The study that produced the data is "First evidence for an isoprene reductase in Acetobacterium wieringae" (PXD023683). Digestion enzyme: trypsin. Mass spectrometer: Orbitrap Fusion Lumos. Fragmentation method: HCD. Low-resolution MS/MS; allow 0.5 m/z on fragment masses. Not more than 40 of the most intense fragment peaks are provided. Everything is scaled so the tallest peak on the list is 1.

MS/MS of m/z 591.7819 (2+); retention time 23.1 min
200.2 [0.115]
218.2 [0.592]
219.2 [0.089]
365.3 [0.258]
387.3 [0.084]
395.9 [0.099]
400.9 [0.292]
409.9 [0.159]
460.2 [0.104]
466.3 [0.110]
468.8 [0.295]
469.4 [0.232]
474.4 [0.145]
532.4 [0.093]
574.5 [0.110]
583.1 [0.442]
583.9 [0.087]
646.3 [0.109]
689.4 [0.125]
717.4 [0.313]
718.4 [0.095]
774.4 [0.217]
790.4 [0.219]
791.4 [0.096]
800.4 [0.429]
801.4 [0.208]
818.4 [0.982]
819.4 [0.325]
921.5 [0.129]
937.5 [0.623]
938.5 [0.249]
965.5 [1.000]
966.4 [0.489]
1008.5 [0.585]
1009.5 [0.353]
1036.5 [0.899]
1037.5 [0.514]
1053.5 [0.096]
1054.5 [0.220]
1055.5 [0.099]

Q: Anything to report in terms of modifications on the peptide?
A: No modifications to list.

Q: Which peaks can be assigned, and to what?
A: 218.2 is y(2), 365.3 is y(3), 466.3 is y(4), 468.8 is y(8) 2+, 532.4 is b(4), 646.3 is b(5), 717.4 is b(6), 818.4 is b(7), 409.9 is b(7) 2+, 965.5 is b(8), 1036.5 is b(9), 200.2 is y(2)-H2O, 800.4 is b(7)-H2O, 689.4 is a(6), 790.4 is a(7), 583.1 is prec-H2O 2+, 718.4 is b(6) iso1, 819.4 is b(7) iso1, 966.4 is b(8) iso1, 1037.5 is b(9) iso1

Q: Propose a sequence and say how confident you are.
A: MDRENATFAK
Match confidence: 0.99
Other candidates: none found

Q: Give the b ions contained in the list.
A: b4, b5, b6, b7, b8 and b9.

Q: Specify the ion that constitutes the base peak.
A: Identity of m/z 965.5: b(8) - the first 8 residues (MDRENATF), charge 1+.